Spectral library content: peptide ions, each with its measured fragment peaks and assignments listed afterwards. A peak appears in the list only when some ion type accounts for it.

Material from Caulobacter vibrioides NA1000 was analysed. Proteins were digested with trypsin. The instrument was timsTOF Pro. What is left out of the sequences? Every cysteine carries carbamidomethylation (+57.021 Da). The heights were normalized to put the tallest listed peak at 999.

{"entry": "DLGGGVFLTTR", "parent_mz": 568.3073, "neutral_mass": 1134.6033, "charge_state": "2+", "peaks": [[201.122, 61, "a2"], [228.133, 38, "int(LGG)"], [229.117, 43, "b2"], [259.144, 38, "y2-NH3"], [377.216, 79, "y3"], [490.300, 173, "y4"], [499.255, 45, "b6"], [637.365, 504, "y5"], [646.319, 69, "b7"], [736.432, 76, "y6"], [793.449, 178, "y7"], [850.475, 142, "y8"], [907.501, 999, "y9"]]}
Estimated confidence: 99%

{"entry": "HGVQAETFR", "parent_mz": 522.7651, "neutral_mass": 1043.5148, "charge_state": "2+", "peaks": [[276.144, 24, "b3-H2O"], [294.156, 40, "b3"], [406.207, 11, "y3-NH3"], [422.217, 30, "b4"], [423.236, 36, "y3"], [493.255, 23, "b5"], [534.267, 22, "y4-H2O"], [552.280, 16, "y4"], [622.293, 25, "b6"], [623.316, 80, "y5"], [723.336, 19, "b7"], [734.340, 58, "y6-NH3"], [751.375, 127, "y6"], [850.443, 154, "y7"], [907.461, 304, "y8"], [1044.520, 999, "prec"]]}
Estimated confidence: 99%

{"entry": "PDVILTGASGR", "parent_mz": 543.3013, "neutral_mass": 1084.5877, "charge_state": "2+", "peaks": [[213.086, 124, "b2"], [230.113, 11, "int(TGA)"], [284.159, 51, "a3"], [302.145, 23, "y3-NH3"], [312.155, 448, "b3"], [319.171, 23, "y3"], [390.210, 47, "y4"], [397.246, 100, "a4"], [425.238, 227, "b4"], [430.203, 34, "y5-NH3"], [447.230, 308, "y5"], [510.326, 94, "a5"], [534.293, 22, "prec-H2O++"], [538.321, 92, "b5"], [548.277, 786, "y6"], [621.365, 10, "b6-H2O"], [639.371, 45, "b6"], [643.349, 68, "y7-H2O"], [661.362, 999, "y7"], [756.431, 31, "y8-H2O"], [774.445, 564, "y8"], [855.505, 17, "y9-H2O"], [873.515, 211, "y9"], [970.539, 10, "y10-H2O"], [988.544, 143, "y10"], [1085.595, 301, "prec"]]}
Estimated confidence: 99%